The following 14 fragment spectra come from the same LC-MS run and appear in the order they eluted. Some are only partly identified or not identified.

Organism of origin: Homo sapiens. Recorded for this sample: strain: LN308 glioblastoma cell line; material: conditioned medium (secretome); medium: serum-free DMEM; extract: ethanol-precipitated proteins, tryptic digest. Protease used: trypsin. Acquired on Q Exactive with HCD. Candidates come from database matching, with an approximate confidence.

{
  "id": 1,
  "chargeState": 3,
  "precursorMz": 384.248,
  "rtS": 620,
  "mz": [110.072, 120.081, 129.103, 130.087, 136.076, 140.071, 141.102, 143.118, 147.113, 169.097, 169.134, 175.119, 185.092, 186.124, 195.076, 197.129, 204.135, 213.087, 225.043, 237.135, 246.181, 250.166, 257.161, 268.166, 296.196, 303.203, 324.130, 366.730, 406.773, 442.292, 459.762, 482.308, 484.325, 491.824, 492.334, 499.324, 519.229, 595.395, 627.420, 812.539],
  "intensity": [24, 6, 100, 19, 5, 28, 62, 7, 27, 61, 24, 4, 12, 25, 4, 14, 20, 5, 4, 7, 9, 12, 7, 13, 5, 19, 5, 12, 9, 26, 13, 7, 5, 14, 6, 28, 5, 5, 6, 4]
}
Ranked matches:
* (+26.02)-AAVAGKKPVVGK (probable)
Bond coverage: 8 of 11
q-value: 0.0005
Protein match: Large ribosomal subunit protein uL4 (RPL4, P36578)
Observed mass: 1149.722 Da
Identified fragments:
mz,ion
129.10,y1-18
130.09,y1-17
141.10,a2
147.11,y1
169.10,b2
169.13,internal PV-28
186.12,y2-18
197.13,internal PV
204.14,y2
250.17,y5^2+
257.16,internal AGK
268.17,b3
296.20,internal PVV
303.20,y3
406.77,y8^2+
442.29,y9^2+
491.82,y10^2+
499.32,y5
627.42,y6
812.54,y8

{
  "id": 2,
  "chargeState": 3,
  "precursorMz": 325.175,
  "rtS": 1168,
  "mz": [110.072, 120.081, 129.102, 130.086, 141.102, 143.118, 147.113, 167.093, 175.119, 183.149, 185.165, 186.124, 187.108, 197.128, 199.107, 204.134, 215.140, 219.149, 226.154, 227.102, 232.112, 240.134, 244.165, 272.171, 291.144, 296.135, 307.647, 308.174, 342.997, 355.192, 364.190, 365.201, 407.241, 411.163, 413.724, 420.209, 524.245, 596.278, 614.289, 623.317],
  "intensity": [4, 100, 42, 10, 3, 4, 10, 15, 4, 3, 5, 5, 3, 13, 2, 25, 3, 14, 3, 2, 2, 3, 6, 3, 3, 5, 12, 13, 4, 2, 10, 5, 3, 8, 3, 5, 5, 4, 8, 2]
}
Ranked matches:
* FVLH(+57.02)TDGK (likely)
Observed mass: 972.503 Da
Identified fragments:
mz,ion
110.07,imm(H)
120.08,imm(F)
129.10,y1-18
130.09,y1-17
147.11,y1
186.12,y2-18
187.11,y2-17
204.13,y2
219.15,a2
296.14,internal H(+57.02)T
307.65,y5^2+
308.17,internal LH(+57.02)
364.19,y6^2+
407.24,internal VLH(+57.02)
411.16,internal H(+57.02)TD
413.72,y7^2+
420.21,y4
524.25,internal LH(+57.02)TD
596.28,y5-18
614.29,y5

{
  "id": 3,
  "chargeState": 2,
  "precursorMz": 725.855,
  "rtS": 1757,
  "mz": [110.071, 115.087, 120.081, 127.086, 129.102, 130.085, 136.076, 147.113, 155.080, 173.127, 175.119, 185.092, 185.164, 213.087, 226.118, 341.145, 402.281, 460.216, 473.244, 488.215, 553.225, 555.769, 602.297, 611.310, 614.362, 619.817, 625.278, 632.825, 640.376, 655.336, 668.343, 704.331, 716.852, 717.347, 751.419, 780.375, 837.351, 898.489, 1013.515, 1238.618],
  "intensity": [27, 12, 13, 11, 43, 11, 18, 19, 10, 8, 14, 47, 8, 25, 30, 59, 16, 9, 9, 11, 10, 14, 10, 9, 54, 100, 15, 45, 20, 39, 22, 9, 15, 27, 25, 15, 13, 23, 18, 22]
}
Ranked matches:
* (+26.02)-DAPQDFHPDRVK (probable)
Bond coverage: 8 of 11
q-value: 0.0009
Protein match: Filamin-A (FLNA, P21333)
Observed mass: 1449.695 Da
Identified fragments:
mz,ion
110.07,imm(H)
120.08,imm(F)
129.10,y1-18
130.09,y1-17
147.11,y1
185.09,a2
213.09,b2
226.12,internal PQ
341.15,internal PQD
402.28,y3
488.22,internal PQDF
553.23,b5
614.36,y5
619.82,y10^2+
655.34,y11^2+
716.85,precursor-18^2+
717.35,precursor-17^2+
751.42,y6
837.35,b7
898.49,y7
1013.52,y8
1238.62,y10

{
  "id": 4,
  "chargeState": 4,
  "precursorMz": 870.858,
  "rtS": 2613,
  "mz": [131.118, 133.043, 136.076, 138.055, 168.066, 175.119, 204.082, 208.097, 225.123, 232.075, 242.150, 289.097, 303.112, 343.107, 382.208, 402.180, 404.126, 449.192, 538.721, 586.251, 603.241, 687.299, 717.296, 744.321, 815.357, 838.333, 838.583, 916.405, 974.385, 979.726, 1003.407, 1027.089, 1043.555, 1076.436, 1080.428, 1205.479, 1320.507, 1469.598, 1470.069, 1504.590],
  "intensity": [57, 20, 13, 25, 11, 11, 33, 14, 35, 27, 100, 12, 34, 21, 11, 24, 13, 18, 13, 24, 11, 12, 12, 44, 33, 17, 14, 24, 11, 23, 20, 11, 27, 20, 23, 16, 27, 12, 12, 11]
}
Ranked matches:
* IQC(+57.02)AAGYEQSEH(+57.02)NVC(+57.02)QDIDEC(+57.02)TAGTHNC(+57.02)R (possible)
* IQC(+57.02)AAGYEQSE(+57.02)HNVC(+57.02)QDIDEC(+57.02)TAGTHNC(+57.02)R (unlikely)
* IQC(+57.02)AAGYE(+57.02)QSEHNVC(+57.02)QDIDEC(+57.02)TAGTHNC(+57.02)R (unlikely)
The fragments leave the site open.
Observed mass: 3479.403 Da
Identified fragments (top candidate):
mz,ion
133.04,imm(C(cam))
136.08,imm(Y)
175.12,y1
204.08,internal C(+57.02)A-28
225.12,b2-17
232.08,internal C(+57.02)A
242.15,b2
289.10,internal QC(+57.02)
303.11,internal C(+57.02)AA
402.18,b3
404.13,internal C(+57.02)QD
449.19,y3
538.72,y9^2+
586.25,y4
603.24,y10^2+
687.30,y5
717.30,y12^2+
744.32,y6
815.36,y7
916.41,y8
979.73,y24^3+
1003.41,y25^3+
1027.09,y26^3+
1076.44,y9
1080.43,y27^3+
1205.48,y10
1320.51,y11
1504.59,y25^2+

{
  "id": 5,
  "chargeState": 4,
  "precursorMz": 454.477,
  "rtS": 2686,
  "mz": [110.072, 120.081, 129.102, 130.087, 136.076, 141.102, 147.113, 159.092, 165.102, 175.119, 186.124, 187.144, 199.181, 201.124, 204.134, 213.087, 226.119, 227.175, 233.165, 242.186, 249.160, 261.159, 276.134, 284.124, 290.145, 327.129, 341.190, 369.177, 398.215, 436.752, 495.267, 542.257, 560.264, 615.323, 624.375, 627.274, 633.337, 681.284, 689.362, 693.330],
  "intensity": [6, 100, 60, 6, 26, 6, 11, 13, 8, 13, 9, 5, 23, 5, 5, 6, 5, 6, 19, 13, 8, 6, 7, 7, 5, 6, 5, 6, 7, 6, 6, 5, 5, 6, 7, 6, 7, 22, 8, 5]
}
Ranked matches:
* DKPDNFQLFQSPH(+57.02)GK (unlikely)
Observed mass: 1813.879 Da
Identified fragments:
mz,ion
110.07,imm(H)
120.08,imm(F)
129.10,y1-18
130.09,y1-17
147.11,y1
186.12,y2-18
204.13,y2
226.12,b2-18
327.13,internal PDN
398.22,y3
495.27,y4
693.33,y6-17

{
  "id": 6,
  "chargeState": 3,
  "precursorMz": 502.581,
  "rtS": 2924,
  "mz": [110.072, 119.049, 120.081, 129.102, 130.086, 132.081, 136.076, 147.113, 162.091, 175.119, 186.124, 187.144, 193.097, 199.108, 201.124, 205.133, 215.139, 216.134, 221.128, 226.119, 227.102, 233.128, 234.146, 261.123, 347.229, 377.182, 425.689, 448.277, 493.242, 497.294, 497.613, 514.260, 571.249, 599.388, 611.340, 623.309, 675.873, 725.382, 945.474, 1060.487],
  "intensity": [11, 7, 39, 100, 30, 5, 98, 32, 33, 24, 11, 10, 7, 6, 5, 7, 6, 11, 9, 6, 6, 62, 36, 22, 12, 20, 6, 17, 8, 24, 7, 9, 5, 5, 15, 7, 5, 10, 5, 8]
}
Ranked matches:
* (+26.02)-YAGKDGYNYTLSK (probable)
Bond coverage: 9 of 12
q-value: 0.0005
Protein match: Protein S100-A11 (S100A11, P31949)
Observed mass: 1504.721 Da
Identified fragments:
mz,ion
129.10,y1-18
130.09,y1-17
136.08,imm(Y)
147.11,y1
162.09,a1
186.12,internal GK
187.14,internal TL-28
201.12,internal LS
215.14,internal TL
216.13,y2-18
233.13,a2
234.15,y2
261.12,b2
347.23,y3
448.28,y4
571.25,b10-18^2+
611.34,y5
623.31,y11^2+
725.38,y6
945.47,y8
1060.49,y9

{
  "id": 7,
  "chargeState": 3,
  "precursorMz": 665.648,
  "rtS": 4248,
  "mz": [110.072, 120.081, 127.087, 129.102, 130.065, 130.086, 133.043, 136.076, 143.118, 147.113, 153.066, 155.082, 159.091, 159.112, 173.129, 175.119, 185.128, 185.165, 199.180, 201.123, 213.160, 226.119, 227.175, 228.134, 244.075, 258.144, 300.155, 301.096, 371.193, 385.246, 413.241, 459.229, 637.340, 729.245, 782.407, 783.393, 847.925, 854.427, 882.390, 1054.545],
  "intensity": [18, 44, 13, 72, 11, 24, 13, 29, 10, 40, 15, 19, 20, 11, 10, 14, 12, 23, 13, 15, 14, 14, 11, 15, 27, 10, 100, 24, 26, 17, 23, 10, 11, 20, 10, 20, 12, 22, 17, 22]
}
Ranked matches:
* (+26.02)-C(+57.02)GGPGC(+57.02)GGLVTVAHNAWQK (possible)
Observed mass: 1993.922 Da
Identified fragments:
mz,ion
110.07,imm(H)
129.10,y1-18
130.09,y1-17
133.04,imm(C(cam))
147.11,y1
159.09,imm(W)
228.13,internal GGL
244.08,b2
258.14,y2-17
301.10,b3
729.25,b8
783.39,y6
847.93,y16^2+
854.43,y7
1054.55,y9

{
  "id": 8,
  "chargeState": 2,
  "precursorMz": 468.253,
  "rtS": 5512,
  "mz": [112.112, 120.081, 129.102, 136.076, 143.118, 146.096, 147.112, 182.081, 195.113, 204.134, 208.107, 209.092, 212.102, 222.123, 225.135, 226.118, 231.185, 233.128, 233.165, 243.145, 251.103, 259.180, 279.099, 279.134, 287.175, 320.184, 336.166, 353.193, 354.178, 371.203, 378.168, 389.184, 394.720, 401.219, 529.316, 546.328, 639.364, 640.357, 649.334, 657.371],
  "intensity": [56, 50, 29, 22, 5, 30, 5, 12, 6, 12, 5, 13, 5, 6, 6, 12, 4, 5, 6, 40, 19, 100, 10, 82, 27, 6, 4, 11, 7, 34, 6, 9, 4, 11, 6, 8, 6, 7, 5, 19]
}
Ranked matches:
* (+26.02)-FLNKQPY (likely)
Observed mass: 934.491 Da
Identified fragments:
mz,ion
120.08,imm(F)
136.08,imm(Y)
146.10,a1
182.08,y1
226.12,internal QP
243.15,internal NK
259.18,a2
279.13,y2
287.18,b2
320.18,b5-18^2+
371.20,internal NKQ
389.18,y3-18
401.22,b3
529.32,b4
639.36,b5-18
649.33,y5
657.37,b5

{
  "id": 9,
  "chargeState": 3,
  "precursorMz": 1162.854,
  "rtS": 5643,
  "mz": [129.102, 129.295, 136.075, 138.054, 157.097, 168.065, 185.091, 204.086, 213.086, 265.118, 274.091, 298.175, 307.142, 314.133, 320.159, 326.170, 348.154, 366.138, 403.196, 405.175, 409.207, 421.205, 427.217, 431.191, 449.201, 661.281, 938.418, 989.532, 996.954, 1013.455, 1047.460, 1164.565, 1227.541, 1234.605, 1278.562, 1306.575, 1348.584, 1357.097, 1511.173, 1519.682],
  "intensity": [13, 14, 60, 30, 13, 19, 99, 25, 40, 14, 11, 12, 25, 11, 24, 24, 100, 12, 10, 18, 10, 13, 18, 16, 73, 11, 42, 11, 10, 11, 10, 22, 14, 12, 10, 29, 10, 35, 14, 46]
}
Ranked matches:
* (+26.02)-TGYTPDITGTSC(+57.02)VDLNEC(+57.02)NQAPKPC(+57.02)NFIC(+57.02)K (possible)
Observed mass: 3485.540 Da
Identified fragments:
mz,ion
129.10,y1-18
136.08,imm(Y)
157.10,a2
185.09,b2
213.09,internal PD
265.12,internal YT
307.14,y2
314.13,internal TPD
320.16,a3
326.17,internal PDI
348.15,b3
403.20,y3-17
421.21,a4
427.22,internal TPDI
431.19,b4-18
449.20,b4
661.28,b6
938.42,y7
996.95,y16^2+
1227.54,y20^2+
1234.61,y10
1306.58,y22^2+
1348.58,y23-17^2+
1357.10,y23^2+
1511.17,y26-17^2+
1519.68,y26^2+

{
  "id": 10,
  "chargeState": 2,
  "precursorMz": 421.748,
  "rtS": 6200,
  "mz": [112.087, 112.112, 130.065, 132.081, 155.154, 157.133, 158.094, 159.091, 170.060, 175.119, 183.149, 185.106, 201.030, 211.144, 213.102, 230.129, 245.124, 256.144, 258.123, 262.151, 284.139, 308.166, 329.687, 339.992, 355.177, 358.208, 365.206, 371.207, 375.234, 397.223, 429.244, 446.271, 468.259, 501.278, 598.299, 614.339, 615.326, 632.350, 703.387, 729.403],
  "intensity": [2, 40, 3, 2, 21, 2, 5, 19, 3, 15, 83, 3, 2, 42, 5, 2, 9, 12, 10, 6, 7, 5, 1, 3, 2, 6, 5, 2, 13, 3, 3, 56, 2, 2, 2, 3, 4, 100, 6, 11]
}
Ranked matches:
* (+26.02)-IAWALSR (likely)
Observed mass: 841.481 Da
Identified fragments:
mz,ion
112.09,imm(R-17)
112.11,a1
158.09,y1-17
159.09,imm(W)
175.12,y1
183.15,a2
211.14,b2
230.13,internal AW-28
245.12,y2-17
258.12,internal AW
262.15,y2
308.17,y5-17^2+
358.21,y3-17
371.21,internal WAL
375.23,y3
397.22,b3
429.24,y4-17
446.27,y4
468.26,b4
614.34,y5-18
615.33,y5-17
632.35,y5
703.39,y6

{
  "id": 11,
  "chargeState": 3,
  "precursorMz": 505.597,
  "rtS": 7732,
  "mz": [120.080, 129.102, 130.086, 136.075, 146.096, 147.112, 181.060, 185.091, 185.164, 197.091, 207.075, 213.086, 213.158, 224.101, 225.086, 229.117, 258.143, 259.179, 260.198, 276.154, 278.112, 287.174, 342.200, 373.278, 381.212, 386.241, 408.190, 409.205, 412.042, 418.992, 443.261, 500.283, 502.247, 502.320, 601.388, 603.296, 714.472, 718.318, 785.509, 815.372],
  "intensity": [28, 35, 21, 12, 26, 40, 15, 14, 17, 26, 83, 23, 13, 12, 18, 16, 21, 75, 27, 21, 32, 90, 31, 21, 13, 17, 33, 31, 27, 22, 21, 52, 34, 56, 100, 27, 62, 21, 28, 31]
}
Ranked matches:
* (+26.02)-IFVGGLSPDTPEEK (probable)
Bond coverage: 10 of 13
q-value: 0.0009
Protein match: Heterogeneous nuclear ribonucleoprotein D0 (HNRNPD, Q14103)
Observed mass: 1513.769 Da
Identified fragments:
mz,ion
120.08,imm(F)
129.10,y1-18
130.09,y1-17
147.11,y1
185.09,internal SP
213.09,internal PD
258.14,y2-18
259.18,a2
276.15,y2
287.17,b2
386.24,b3
408.19,y7^2+
443.26,b4
500.28,b5
502.25,y4
603.30,y5
718.32,y6
815.37,y7

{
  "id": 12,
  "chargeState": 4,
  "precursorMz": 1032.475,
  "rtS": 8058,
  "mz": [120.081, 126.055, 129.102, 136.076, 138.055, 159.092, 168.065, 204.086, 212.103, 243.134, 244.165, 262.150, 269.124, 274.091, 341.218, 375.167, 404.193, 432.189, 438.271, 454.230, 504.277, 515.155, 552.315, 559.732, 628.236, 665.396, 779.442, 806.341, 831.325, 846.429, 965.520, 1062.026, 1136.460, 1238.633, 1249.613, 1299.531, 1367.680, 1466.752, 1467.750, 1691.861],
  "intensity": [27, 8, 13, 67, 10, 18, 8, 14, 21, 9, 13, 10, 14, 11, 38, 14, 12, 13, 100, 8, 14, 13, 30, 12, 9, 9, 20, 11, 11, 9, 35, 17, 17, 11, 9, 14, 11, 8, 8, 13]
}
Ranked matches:
* QC(+57.02)GGELGEFTGYIESPNYPGNYPAGVEC(+57.02)IWNINPPPK isolated at M+2 (possible)
* QC(+57.02)GGELGEFTGYIESPN(+0.98)YPGNYPAGVEC(+57.02)IWNINPPPK isolated at M+1 (unlikely)
The 1 Da shift has two readings: isotope or deamidation.
Protein match: Signal peptide, CUB and EGF-like domain-containing protein 3 (SCUBE3, Q8IX30)
Observed mass: 4125.871 Da (M+2 peak)
Identified fragments (top candidate):
mz,ion
120.08,imm(F)
129.10,y1-18
136.08,imm(Y)
159.09,imm(W)
212.10,internal PN
243.13,internal EL
244.17,y2
269.12,internal PGN
341.22,y3
375.17,internal PNY
432.19,internal NYPG
438.27,y4
454.23,internal PAGVE
515.16,b5-17
552.32,y5
628.24,b6-17
665.40,y6
779.44,y7
831.33,b8
846.43,y15^2+
965.52,y8
1062.03,y19^2+
1136.46,b11
1238.63,y10
1299.53,b12
1367.68,y11
1466.75,y12
1467.75,y12 iso1
1691.86,y15

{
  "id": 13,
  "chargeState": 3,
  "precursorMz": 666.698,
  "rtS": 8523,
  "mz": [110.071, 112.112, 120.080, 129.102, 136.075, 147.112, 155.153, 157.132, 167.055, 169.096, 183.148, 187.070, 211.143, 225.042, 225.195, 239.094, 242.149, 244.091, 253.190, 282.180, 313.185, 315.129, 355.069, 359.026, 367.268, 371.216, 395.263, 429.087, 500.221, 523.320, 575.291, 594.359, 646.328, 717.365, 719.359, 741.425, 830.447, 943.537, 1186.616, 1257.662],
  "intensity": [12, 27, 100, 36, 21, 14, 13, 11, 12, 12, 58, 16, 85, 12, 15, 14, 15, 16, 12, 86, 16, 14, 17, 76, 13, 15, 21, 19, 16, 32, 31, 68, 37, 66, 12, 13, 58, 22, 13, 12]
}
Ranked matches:
* (+26.02)-IAALQAFADQLIAAGHYAK (probable)
Bond coverage: 13 of 18
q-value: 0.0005
Protein match: Spectrin alpha chain, non-erythrocytic 1 (SPTAN1, Q13813)
Observed mass: 1997.072 Da
Identified fragments:
mz,ion
110.07,imm(H)
112.11,a1
120.08,imm(F)
129.10,y1-18
136.08,imm(Y)
147.11,y1
183.15,a2
187.07,internal AD
211.14,b2
242.15,internal LQ
244.09,internal DQ
282.18,b3
313.19,internal ALQ
315.13,internal ADQ
367.27,a4
395.26,b4
523.32,b5
575.29,y5
594.36,b6
646.33,y6
717.37,y7
741.43,b7
830.45,y8
943.54,y9
1186.62,y11
1257.66,y12

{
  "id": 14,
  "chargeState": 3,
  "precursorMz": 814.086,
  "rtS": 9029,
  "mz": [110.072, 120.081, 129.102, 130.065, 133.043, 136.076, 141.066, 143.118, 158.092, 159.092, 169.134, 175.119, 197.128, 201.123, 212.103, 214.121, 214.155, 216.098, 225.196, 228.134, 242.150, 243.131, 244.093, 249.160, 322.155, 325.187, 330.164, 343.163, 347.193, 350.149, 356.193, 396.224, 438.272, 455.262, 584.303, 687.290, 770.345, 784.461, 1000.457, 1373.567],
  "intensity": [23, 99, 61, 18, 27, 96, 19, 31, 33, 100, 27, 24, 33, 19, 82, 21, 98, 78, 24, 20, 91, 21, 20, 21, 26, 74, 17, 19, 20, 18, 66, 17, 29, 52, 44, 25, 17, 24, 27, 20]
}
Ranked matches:
* (+57.02)-ALNVEPDGTGLTC(+57.02)SLAPNIISQL (possible)
Observed mass: 2439.236 Da
Identified fragments:
mz,ion
133.04,imm(C(cam))
214.16,a2
216.10,internal GTG
242.15,b2
243.13,y2-17
325.19,internal PNI
330.16,y3-17
343.16,internal NVE
347.19,y3
356.19,b3
396.22,internal LAPN
438.27,internal PNII
455.26,b4
584.30,b5
784.46,y7